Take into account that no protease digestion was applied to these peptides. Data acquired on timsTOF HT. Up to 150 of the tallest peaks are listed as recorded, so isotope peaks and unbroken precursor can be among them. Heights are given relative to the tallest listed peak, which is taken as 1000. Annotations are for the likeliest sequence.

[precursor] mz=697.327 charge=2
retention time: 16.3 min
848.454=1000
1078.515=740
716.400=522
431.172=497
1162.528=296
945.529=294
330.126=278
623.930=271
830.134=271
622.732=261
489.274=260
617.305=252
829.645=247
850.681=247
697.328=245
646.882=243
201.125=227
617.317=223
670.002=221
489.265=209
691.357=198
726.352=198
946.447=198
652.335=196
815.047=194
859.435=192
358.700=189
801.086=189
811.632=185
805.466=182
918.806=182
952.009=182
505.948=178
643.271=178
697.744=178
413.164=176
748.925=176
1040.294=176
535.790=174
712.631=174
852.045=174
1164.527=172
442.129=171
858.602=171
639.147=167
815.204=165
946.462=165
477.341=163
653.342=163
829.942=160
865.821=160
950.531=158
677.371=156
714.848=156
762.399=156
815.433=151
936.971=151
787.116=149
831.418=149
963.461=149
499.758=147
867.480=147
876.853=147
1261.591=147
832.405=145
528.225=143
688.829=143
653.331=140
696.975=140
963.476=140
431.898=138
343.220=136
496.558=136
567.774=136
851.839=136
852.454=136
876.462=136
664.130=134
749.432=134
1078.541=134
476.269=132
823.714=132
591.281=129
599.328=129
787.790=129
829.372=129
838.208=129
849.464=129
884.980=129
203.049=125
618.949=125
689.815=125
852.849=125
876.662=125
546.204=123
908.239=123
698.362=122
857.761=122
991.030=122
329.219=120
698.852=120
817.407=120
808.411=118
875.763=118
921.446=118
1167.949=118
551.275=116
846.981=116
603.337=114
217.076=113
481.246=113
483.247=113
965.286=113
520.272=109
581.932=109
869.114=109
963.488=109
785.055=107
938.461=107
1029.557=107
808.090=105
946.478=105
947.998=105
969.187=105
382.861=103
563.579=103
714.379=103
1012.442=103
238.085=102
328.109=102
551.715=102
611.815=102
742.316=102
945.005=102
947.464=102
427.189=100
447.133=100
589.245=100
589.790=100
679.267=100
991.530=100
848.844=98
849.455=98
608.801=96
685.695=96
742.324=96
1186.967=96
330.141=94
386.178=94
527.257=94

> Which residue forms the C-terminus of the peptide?
N, asparagine.

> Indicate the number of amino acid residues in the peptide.
12 amino acid residues.

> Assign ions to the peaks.
489.265 -> y4, 652.335 -> y5 +Y, 848.454 -> y7 +PV, 963.476 -> y8 +D, 1078.515 -> y9 +D, 431.172 -> b4, 546.204 -> b5 +D, 742.324 -> b7 +PV, 1162.528 -> b10 +YKE, 1261.591 -> b11 +V, 831.418 -> y7-NH3, 946.447 -> y8-NH3, 413.164 -> b4-H2O, 697.328 -> precursor^2, 716.400 -> PVYKEV internal, 653.342 -> y5 isotope, 849.455 -> y7 isotope, 849.464 -> y7 isotope

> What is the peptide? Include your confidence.
SEVDDPVYKEVN (confidence 99%)

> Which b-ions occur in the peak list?
b4, b5, b7, b10 and b11.